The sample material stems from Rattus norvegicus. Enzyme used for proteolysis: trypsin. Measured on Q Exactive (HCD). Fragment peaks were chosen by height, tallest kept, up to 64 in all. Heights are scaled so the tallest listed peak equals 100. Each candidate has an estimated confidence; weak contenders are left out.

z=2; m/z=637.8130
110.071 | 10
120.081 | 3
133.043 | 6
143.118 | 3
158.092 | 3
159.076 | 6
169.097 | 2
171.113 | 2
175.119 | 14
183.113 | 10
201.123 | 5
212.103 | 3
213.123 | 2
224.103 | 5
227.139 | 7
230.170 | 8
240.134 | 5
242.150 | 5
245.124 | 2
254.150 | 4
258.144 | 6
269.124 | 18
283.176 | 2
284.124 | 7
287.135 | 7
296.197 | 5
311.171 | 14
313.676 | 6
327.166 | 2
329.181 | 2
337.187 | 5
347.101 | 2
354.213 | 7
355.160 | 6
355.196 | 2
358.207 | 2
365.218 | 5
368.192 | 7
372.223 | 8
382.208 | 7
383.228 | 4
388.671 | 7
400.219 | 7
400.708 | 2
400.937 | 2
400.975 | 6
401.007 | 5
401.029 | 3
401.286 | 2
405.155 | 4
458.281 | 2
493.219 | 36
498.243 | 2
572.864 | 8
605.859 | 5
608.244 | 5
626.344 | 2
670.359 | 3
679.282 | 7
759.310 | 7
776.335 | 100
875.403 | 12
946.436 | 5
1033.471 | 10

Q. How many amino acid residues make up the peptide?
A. Length: 13 residues.

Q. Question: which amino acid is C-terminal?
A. R, that is, arginine.

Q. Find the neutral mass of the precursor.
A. A neutral mass of 1273.611 Da follows from (m/z − 1.00728) × 2.

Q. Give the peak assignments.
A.
m/z 175.119: y1 +R
m/z 493.219: y4 +AC(cam)S
m/z 608.244: y5 +D
m/z 679.282: y6 +A
m/z 776.335: y7 +P
m/z 388.671: y7^2
m/z 875.403: y8 +V
m/z 946.436: y9 +A
m/z 1033.471: y10 +S
m/z 242.150: b3 +AGL
m/z 329.181: b4 +S
m/z 400.219: b5 +A
m/z 158.092: y1-17
m/z 245.124: y2-17
m/z 405.155: y3-17
m/z 759.310: y7-17
m/z 311.171: b4-18
m/z 382.208: b5-18
m/z 372.223: a5
m/z 143.118: internal GL-28
m/z 159.076: internal SA
m/z 169.097: internal PA
m/z 171.113: internal GL
m/z 183.113: internal LS-18
m/z 201.123: internal LS
m/z 240.134: internal GLS-18
m/z 258.144: internal GLS
m/z 284.124: internal PAD
m/z 347.101: internal DAC(cam)
m/z 355.160: internal PADA
m/z 355.196: internal SAVP
m/z 133.043: C(cam) immonium

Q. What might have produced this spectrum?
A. AGLSAVPADAC(cam)SR
Confidence in the match: 0.99

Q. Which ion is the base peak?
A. The ion observed at m/z 776.335 is y7. It represents the last 7 residues (PADACSR), charge 1+.

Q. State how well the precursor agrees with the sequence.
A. The calculated value is m/z 637.8115, and the resulting error is +2.3 ppm.

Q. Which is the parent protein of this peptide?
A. N-acylneuraminate cytidylyltransferase (Cmas, F7F0E0), residues 382 to 394.

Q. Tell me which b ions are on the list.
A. b3, b4 and b5.